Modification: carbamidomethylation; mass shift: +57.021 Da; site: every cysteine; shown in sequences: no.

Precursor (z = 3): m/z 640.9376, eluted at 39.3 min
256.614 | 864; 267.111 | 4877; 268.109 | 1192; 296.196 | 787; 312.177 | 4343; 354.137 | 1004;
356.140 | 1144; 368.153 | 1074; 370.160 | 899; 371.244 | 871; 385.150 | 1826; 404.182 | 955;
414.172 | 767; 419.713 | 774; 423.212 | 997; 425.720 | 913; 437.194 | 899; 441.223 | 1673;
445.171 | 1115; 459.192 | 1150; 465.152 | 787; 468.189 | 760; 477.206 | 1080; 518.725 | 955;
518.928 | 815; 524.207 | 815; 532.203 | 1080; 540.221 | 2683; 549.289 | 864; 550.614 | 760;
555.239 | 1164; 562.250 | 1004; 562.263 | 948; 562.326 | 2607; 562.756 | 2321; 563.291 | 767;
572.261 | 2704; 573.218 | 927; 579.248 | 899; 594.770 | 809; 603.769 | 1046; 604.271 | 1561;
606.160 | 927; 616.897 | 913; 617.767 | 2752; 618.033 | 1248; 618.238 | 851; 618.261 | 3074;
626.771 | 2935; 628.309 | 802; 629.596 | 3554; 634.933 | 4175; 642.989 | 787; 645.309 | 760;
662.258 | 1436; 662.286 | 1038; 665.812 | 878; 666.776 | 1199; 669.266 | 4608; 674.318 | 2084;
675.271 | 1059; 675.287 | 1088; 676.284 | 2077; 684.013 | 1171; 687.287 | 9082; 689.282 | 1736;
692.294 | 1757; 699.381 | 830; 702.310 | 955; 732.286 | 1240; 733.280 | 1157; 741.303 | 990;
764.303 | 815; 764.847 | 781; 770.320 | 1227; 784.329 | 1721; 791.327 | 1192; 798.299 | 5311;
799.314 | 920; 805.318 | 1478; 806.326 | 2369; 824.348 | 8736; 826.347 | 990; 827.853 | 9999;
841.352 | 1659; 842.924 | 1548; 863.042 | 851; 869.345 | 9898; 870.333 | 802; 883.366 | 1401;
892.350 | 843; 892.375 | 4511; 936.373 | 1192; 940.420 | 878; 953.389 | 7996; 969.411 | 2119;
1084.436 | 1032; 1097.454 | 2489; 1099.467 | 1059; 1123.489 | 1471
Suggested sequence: HESWEEAVEHDMEHR [99%]
Elemental formula: C80H113N25O29S | Calculated mass: 1919.7857 Da | Error: +2.8 ppm | Share of listed intensity explained: 60% | Bond coverage: 13 of 14 | Order not fixed by the main ion series: H14-R15
What each peak is: 312.18: y2, 441.22: y3, 572.26: y4, 687.29: y5, 824.35: y6, 953.39: y7, 477.21: y7^2, 1123.49: y9, 562.25: y9^2, 626.77: y10^2, 784.33: y12^2, 827.85: y13^2, 892.38: y14^2, 267.11: b2, 354.14: b3, 540.22: b4, 669.27: b5, 798.30: b6, 869.35: b7, 1097.45: b9, 617.77: b10^2, 675.27: b11^2, 805.32: b13^2, 423.21: y3-H2O, 555.24: y4-NH3, 806.33: y6-H2O, 936.37: y7-NH3, 468.19: y7-H2O^2, 618.26: y10-NH3^2, 883.37: y14-H2O^2, 841.35: a7, 634.93: precursor-H2O^3, 445.17: int. WEE, 532.20: int. ESWE

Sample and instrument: The biological source of the sample is Adineta vaga. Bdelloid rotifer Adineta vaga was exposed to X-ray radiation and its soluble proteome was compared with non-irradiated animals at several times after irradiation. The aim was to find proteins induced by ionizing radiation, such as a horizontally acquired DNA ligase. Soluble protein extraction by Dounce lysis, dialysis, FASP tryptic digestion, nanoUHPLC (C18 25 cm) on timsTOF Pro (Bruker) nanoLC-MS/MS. Experimental condition: material: whole animal soluble protein extract. Protease: trypsin. Instrument = timsTOF Pro.